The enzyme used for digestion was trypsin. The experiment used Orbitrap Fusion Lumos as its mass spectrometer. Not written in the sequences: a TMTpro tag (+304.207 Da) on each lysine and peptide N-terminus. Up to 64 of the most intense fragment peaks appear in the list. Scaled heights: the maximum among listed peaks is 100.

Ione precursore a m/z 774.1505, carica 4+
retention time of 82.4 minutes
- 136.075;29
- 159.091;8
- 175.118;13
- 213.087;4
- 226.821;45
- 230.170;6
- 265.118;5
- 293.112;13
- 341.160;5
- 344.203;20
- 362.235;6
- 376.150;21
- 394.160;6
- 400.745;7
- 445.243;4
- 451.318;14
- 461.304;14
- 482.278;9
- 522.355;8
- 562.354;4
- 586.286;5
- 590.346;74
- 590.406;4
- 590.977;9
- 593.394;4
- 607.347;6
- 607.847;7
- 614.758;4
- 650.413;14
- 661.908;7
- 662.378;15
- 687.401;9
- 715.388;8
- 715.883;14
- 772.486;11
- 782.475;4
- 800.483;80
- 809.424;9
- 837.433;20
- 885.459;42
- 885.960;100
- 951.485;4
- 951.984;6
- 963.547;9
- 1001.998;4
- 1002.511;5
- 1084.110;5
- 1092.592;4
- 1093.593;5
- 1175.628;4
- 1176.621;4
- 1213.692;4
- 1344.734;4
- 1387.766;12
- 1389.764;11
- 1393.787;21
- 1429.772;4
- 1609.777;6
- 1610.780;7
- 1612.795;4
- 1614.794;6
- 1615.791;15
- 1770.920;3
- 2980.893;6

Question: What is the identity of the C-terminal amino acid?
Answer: It is arginine (R).

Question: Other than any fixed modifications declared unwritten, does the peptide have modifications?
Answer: The answer is no.

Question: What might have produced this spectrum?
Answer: GVEPIYETMPGWSESTFGVKDR
Match confidence: 0.99

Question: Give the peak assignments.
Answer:
175.118  y1
1213.692  y8
607.347  y8++
1429.772  y10
715.388  y10++
885.459  y13++
362.235  b1
461.304  b2
590.346  b3
687.401  b4
800.483  b5
963.547  b6
1092.592  b7
782.475  b5-H2O
1175.628  b8-H2O
562.354  a3
772.486  a5
341.160  int(PGW)
376.150  int(YET-H2O)
394.160  int(YET)
136.075  immonium Y
159.091  immonium W
607.847  y8++ iso1
715.883  y10++ iso1
1093.593  b7 iso1
1176.621  b8-H2O iso1

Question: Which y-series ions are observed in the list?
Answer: y1, y8, y10 and y13.

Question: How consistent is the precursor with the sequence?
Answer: Error in ppm: -1.5 (calculated m/z 774.1516).